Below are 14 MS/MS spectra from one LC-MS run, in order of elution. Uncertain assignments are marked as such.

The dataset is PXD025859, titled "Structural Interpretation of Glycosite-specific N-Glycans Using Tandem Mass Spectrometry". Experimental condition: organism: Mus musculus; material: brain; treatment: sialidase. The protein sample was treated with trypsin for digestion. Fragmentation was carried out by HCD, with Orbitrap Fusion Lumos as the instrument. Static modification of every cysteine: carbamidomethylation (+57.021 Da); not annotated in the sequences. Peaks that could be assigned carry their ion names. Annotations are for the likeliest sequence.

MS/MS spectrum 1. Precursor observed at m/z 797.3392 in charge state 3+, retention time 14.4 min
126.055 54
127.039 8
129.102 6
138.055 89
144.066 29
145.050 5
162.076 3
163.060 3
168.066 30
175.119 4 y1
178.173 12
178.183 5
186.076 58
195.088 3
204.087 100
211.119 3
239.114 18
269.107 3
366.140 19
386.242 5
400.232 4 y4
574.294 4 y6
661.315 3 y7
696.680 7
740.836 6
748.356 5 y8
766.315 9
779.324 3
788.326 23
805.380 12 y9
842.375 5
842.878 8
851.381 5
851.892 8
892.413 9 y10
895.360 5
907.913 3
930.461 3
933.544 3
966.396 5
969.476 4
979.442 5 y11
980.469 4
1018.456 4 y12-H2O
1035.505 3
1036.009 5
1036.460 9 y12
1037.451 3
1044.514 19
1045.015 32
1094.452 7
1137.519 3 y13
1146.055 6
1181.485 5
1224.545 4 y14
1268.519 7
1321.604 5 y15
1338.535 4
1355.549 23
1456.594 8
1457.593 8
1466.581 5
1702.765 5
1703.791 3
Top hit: SSSSGSGSGSGSGSPSTGSSGSSSSPGAR (prob. 90%)
Mass error: +4.0 ppm; Backbone bonds with an ion: 12 of 28; Residues whose order the peaks leave open: S1-S14, P26-A28

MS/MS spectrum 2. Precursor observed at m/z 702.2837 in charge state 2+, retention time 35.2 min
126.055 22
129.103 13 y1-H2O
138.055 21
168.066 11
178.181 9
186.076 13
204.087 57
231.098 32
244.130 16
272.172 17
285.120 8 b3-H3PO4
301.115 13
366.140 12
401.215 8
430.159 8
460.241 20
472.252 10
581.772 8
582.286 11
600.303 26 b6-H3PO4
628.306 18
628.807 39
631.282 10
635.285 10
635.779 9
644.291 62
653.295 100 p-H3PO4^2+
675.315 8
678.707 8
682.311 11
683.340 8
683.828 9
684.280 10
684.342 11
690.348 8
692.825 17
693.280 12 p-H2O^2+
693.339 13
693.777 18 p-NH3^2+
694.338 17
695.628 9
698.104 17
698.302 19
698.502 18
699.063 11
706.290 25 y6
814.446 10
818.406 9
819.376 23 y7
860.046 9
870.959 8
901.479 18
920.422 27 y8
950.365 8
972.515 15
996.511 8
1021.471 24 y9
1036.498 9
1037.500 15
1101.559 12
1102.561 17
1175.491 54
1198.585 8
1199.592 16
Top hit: S[+79.9663]TNTTIEDEDAK (prob. 70%); ST[+79.9663]NTTIEDEDAK (prob. 10%)
The fragments leave the site open.

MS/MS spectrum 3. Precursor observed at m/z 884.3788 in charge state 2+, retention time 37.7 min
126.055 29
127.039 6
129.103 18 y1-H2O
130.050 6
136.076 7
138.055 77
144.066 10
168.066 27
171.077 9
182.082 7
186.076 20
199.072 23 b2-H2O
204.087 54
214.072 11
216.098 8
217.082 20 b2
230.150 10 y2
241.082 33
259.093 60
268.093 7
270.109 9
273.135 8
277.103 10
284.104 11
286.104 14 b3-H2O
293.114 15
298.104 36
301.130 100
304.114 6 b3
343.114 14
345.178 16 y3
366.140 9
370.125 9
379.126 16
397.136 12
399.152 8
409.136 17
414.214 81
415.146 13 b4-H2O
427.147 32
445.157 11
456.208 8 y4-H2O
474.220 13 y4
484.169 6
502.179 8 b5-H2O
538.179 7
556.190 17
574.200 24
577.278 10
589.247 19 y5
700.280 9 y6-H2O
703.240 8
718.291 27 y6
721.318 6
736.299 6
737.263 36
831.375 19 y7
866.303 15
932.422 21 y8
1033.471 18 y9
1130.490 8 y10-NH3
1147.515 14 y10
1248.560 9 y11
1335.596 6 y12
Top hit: ESSESTNTTIEDEDT[-18.0106]K (prob. 65%); ESSESTNTTIEDED[-18.0106]TK (prob. 25%)
The fragments leave the site open.

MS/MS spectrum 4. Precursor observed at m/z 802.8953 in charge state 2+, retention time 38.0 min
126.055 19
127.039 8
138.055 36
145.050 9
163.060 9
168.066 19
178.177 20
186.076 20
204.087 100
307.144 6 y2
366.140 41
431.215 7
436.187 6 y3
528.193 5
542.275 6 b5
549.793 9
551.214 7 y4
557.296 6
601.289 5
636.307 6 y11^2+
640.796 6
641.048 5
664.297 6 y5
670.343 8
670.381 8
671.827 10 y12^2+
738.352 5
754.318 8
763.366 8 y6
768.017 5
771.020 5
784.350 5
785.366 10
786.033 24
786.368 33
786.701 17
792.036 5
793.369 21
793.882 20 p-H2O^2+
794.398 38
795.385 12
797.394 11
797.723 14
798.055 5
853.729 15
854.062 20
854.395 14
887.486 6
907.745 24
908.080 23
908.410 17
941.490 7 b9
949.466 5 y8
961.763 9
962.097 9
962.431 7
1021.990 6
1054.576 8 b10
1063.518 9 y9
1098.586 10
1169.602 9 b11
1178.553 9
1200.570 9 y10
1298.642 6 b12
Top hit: VYAAHNSVVIDECK (prob. 90%)
Mass error: +6.0 ppm; Backbone bonds with an ion: 10 of 13; Residues whose order the peaks leave open: V1-Y2, S7-V8, C13-K14

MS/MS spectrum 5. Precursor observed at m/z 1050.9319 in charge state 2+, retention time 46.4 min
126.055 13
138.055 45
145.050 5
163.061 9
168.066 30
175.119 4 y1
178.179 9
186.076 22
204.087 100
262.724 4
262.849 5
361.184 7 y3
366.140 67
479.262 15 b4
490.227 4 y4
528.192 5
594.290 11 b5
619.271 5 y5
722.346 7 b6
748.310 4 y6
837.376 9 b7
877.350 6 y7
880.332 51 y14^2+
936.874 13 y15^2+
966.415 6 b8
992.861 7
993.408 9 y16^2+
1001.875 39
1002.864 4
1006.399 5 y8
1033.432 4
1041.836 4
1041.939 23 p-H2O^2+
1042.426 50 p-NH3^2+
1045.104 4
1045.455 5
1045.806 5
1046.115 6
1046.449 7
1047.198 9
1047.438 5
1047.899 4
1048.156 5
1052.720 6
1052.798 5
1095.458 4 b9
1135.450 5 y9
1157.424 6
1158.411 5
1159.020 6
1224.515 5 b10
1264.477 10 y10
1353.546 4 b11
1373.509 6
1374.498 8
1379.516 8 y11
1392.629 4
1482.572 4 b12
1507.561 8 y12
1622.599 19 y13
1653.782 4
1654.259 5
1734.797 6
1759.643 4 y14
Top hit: DLIHDQDEEEEEEEGQ[+0.9840]R (prob. 95%)
Mass error: +4.2 ppm; Backbone bonds with an ion: 15 of 16; Residues whose order the peaks leave open: G15-Q16

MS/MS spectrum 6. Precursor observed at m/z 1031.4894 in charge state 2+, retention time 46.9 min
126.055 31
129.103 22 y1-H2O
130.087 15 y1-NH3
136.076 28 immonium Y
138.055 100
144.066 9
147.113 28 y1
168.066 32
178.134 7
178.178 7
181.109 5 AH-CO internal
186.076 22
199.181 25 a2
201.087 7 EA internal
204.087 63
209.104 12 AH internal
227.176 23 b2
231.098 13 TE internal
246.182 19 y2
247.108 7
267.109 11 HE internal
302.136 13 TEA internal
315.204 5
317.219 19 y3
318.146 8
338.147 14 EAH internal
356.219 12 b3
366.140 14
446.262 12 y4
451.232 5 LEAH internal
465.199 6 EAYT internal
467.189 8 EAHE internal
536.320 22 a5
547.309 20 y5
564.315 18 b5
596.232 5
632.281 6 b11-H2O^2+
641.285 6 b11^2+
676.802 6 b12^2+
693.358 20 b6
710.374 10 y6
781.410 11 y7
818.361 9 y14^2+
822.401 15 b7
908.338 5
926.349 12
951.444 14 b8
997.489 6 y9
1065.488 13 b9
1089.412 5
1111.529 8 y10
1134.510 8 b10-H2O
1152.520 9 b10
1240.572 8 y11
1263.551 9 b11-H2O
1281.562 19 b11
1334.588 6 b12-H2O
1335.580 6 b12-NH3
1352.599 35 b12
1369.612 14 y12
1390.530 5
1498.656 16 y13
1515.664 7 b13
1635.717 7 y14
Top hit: LLEAHEEQ[+0.9840]NSEAYTEAVK (prob. 99%)
Mass error: +5.0 ppm; Backbone bonds with an ion: 16 of 17; Residues whose order the peaks leave open: none

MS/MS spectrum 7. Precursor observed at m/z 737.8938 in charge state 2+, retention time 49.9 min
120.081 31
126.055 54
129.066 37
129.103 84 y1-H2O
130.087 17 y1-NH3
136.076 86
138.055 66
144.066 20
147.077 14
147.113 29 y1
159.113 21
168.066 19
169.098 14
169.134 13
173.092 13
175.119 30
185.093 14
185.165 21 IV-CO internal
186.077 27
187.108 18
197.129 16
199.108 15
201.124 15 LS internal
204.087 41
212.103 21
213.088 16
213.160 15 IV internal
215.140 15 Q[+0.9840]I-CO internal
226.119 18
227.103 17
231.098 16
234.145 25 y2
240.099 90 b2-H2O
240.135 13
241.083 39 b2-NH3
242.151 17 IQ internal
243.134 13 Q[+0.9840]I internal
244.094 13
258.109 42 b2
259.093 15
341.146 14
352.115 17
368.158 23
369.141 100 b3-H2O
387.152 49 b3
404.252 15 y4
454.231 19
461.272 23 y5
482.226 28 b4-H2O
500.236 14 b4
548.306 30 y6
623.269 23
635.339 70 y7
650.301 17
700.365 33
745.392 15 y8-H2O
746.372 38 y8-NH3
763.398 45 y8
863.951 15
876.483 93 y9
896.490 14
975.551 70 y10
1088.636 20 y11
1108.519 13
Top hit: EQQ[+0.9840]IVIQSSGGLSK (prob. 95%)
Mass error: +3.8 ppm; Backbone bonds with an ion: 11 of 13; Residues whose order the peaks leave open: E1-Q2, G11-L12

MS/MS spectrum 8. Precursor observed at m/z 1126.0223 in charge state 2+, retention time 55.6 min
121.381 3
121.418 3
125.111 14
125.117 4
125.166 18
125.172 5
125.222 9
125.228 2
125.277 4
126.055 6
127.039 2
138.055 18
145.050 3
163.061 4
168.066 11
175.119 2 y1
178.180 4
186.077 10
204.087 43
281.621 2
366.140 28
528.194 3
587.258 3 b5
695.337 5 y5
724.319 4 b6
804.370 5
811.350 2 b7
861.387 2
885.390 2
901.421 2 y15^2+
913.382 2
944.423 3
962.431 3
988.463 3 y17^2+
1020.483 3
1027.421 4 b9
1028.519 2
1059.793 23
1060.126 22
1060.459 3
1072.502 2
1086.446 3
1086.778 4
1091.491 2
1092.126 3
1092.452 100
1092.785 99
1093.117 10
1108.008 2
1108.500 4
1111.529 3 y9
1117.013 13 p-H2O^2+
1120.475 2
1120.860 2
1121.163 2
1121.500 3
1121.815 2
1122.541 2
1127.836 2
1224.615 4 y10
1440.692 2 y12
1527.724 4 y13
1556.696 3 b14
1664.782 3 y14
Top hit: FQSSHHSTDITSLDQ[+0.9840]YVER (prob. 85%)
Mass error: +4.9 ppm; Backbone bonds with an ion: 9 of 18; Residues whose order the peaks leave open: F1-Q2, T8-D9, T11-D14, Q15-E18

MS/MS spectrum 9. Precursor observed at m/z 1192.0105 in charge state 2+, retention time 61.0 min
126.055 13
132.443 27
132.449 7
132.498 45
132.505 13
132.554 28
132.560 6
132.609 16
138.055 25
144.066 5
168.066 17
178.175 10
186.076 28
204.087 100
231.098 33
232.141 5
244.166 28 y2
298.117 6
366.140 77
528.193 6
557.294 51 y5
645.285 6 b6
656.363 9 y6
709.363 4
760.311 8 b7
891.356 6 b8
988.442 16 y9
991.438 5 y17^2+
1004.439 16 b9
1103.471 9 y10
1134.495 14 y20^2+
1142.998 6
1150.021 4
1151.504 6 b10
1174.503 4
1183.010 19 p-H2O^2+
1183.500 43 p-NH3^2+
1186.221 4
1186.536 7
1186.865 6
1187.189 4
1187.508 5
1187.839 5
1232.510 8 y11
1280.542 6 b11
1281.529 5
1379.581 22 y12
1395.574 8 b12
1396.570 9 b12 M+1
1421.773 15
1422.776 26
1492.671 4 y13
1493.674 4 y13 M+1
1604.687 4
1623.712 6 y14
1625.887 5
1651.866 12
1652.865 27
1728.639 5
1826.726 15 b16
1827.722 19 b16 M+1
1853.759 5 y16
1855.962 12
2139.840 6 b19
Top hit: DSAQKDDMIFEDCGN[+0.9840]VPSEPK (prob. 95%)
Mass error: +3.1 ppm; Backbone bonds with an ion: 13 of 20; Residues whose order the peaks leave open: S2-Q4, C13-N15, P17-E19, P20-K21

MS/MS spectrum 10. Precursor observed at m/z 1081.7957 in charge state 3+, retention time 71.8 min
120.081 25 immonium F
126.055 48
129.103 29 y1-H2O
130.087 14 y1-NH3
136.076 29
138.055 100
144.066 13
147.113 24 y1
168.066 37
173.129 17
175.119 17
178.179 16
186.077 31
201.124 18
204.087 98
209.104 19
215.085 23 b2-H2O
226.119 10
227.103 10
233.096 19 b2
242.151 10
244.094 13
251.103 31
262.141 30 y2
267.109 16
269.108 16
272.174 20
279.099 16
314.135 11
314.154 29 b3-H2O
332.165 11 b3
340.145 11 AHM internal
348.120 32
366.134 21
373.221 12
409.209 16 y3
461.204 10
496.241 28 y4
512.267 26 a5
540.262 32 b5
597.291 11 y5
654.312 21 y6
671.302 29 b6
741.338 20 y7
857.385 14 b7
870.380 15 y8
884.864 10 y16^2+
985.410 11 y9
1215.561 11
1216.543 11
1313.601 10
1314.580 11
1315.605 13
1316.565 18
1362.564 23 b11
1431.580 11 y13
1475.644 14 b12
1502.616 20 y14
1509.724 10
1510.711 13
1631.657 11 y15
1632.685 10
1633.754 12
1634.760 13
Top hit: MTVAHMWFDNQ[+0.9840]IHEADTTEDQ[+0.9840]SGTSFDK (prob. 65%); MTVAHMWFDN[+0.9840]QIHEADTTEDQ[+0.9840]SGTSFDK (prob. 30%)
The fragments leave the site open.

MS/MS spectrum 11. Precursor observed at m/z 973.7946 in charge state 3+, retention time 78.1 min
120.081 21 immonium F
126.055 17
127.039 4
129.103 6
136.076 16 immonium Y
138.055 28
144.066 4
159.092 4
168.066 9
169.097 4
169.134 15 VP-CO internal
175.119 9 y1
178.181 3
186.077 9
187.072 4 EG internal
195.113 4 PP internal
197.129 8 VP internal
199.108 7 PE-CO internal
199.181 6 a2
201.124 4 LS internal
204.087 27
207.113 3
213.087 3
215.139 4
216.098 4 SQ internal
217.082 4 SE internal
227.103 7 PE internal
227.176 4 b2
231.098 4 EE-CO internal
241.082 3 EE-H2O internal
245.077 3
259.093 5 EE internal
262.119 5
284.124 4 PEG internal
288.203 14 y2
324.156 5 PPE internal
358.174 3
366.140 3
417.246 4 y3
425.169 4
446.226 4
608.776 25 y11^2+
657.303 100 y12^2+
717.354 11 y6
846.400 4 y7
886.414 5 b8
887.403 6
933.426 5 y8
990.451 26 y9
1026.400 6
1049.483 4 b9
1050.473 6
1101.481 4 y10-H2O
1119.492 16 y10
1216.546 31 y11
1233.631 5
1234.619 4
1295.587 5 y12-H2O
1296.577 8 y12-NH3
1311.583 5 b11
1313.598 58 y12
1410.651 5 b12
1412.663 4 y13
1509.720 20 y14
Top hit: LLSQEEGEYFN[+0.9840]VPVPPEGSEGNEELR (prob. 55%); LLSQ[+0.9840]EEGEYFNVPVPPEGSEGNEELR (prob. 40%)
The fragments leave the site open.

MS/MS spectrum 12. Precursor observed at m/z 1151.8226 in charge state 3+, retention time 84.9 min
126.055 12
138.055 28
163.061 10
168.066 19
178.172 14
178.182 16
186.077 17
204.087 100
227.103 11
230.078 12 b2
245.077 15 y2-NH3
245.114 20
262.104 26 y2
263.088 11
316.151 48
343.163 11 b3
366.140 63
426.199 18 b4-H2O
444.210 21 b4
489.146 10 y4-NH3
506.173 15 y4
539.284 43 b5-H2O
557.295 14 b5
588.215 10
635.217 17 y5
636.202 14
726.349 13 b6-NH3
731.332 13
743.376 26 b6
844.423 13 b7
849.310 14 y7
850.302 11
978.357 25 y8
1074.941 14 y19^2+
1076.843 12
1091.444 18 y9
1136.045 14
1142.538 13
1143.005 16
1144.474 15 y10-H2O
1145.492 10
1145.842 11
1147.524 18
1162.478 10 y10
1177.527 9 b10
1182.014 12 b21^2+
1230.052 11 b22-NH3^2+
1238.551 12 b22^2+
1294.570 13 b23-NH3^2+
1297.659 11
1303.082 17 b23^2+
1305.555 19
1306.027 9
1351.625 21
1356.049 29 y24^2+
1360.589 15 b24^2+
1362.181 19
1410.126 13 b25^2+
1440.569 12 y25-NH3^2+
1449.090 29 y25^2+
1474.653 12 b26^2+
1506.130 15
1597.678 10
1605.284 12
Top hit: DNLTLWTSDMQGDGEEQNKEALQ[+0.9840]DVEDEN[+0.9840]Q (prob. 65%); DNLTLWTSDMQGDGEEQNKEALQ[+0.9840]DVEDENQ[+0.9840] (prob. 30%)
The fragments leave the site open.

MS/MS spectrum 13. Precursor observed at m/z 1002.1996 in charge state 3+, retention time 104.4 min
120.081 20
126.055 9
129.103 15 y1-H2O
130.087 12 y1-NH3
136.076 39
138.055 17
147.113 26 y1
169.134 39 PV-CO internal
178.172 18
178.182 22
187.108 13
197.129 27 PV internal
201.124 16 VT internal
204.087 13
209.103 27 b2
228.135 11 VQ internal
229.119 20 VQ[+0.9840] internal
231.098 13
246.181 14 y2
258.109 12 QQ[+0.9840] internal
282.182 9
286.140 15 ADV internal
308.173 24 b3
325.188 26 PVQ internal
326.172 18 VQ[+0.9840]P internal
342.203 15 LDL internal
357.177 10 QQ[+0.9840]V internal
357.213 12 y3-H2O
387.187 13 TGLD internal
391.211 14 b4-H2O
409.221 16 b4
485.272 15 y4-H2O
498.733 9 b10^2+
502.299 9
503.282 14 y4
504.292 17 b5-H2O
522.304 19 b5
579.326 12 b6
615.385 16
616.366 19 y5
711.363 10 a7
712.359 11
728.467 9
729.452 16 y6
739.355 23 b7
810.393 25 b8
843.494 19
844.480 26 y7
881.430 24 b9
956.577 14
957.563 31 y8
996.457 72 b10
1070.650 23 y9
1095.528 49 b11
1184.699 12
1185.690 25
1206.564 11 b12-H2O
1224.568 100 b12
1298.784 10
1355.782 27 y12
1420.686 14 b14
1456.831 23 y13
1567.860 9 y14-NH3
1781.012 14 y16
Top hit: AHVTLGCAADVQ[+0.9840]PVQTGLDLLDILQQ[+0.9840]VK (prob. 65%); AHVTLGCAADVQ[+0.9840]PVQTGLDLLDILQ[+0.9840]QVK (prob. 30%)
The fragments leave the site open.

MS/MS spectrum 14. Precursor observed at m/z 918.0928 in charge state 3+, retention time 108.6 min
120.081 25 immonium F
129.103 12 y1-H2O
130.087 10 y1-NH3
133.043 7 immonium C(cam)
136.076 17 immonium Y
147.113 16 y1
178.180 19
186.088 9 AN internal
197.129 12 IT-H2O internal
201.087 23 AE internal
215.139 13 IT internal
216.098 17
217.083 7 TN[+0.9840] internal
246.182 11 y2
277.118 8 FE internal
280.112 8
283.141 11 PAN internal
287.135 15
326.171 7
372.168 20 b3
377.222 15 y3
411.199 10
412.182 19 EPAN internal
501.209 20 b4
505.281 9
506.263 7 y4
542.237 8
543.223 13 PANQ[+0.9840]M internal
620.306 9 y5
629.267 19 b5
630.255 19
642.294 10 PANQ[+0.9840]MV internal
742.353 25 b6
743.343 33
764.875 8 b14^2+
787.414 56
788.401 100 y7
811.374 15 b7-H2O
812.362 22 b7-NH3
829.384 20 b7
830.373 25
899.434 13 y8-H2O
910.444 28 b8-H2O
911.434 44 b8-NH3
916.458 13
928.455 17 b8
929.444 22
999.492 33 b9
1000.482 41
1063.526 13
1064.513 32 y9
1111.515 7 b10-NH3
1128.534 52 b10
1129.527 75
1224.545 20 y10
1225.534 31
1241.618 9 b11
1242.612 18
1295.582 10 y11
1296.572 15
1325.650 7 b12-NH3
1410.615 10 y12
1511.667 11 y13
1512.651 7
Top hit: AYHEQLSVAEITN[+0.9840]ACFEPANQ[+0.9840]MVK (prob. 50%); AYHEQLSVAEITN[+0.9840]ACFEPAN[+0.9840]QMVK (prob. 40%)
The fragments leave the site open.